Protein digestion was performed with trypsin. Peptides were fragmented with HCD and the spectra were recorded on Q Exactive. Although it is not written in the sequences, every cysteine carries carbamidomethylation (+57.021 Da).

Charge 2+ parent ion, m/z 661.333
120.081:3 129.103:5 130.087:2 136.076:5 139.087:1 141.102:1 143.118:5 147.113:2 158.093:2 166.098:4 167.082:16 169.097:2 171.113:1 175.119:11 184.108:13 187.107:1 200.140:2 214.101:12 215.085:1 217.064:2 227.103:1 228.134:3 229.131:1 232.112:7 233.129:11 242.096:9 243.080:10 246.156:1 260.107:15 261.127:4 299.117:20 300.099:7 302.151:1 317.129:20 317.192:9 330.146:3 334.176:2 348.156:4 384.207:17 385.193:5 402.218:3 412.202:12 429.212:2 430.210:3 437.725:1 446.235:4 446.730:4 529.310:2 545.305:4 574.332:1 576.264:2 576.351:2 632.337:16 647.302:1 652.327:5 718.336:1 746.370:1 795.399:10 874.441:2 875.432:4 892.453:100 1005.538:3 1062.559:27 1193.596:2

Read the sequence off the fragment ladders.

Precursor (2+) at m/z 661.333: neutral mass 1320.651 Da.

y-ion ladder, read starting at the C-terminus, from H2O plus a proton (19.018):
y1 175.119: +156.101 = R
y2 246.156: +71.037 = A
y3 317.192: +71.036 = A
y4 446.235: +129.043 = E
y5 545.305: +99.070 = V
y6 632.337: +87.032 = S
y7 795.399: +163.062 = Y
y8 892.453: +97.054 = P
y9 1005.538: +113.085 = L/I
y10 1062.559: +57.021 = G
y11 1193.596: +131.037 = M
The whole peptide (MH+) lies 128.06 above the last y ion, matching Q

b series, read from the N-terminus, beginning at a proton (1.007):
b2 260.107: +259.100 = a gap that could be C(+57.02) + V, or M + Q
b3 317.129: +57.022 = G
b4 430.210: +113.081 = L/I

We match the spectrum to QMGLPYSVEAAR, calculated mass 1320.650 Da. The masses do not tell L from I, so that choice is not read from the ladders.

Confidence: 0.99
Matched peaks:
ion	m/z
immonium Y	136.076
internal GL-CO	143.118
y1-NH3	158.093
internal SV-H2O	169.097
internal GL	171.113
y1	175.119
internal SV	187.107
y2-NH3	229.131
a2	232.112
b2-H2O	242.096
b2-NH3	243.080
y2	246.156
b2	260.107
b3-H2O	299.117
b3-NH3	300.099
internal MGL	302.151
b3	317.129
y3	317.192
internal PYS-H2O	330.146
internal PYS	348.156
a4	402.218
b4-H2O	412.202
y4-NH3	429.212
b4	430.210
y8-H2O++	437.725
y4	446.235
y8++	446.730
y5	545.305
internal PYSVE	576.264
y6	632.337
internal PYSVEA	647.302
prec-H2O++	652.327
y7	795.399
y8-H2O	874.441
y8-NH3	875.432
y8	892.453
y9	1005.538
y10	1062.559
y11	1193.596